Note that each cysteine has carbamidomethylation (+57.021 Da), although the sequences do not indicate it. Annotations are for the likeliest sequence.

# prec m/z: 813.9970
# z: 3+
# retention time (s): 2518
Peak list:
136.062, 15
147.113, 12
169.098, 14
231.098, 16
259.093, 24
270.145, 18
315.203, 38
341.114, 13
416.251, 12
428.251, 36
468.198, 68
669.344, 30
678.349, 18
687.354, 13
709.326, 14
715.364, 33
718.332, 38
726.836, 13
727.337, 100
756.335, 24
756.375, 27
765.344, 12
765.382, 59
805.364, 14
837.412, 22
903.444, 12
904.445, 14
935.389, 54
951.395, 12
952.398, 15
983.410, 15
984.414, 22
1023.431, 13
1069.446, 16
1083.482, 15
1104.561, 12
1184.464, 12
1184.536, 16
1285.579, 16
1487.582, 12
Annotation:
147.113: y1
428.251: y4
935.389: y8
468.198: y8^2+
259.093: b2
837.412: y8-H3PO4
1069.446: b9-H2O
1184.464: b10-H2O
1487.582: b13-H2O
231.098: a2
Candidates:
- EEVDEDRDVDESSPQDS(ph)PPSK	very likely, 90%
PTMs: phosphorylation on S17 | Elemental formula: C94H147N26O48P | Calculated monoisotopic mass: 2438.9599 Da | Mass error: +3.8 ppm | Intensity explained: 29% | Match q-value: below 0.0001

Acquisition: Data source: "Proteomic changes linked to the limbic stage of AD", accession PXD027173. The analysed material came from Homo sapiens. The protease used was trypsin. Peptides were fragmented with HCD and the spectra were recorded on Q Exactive HF.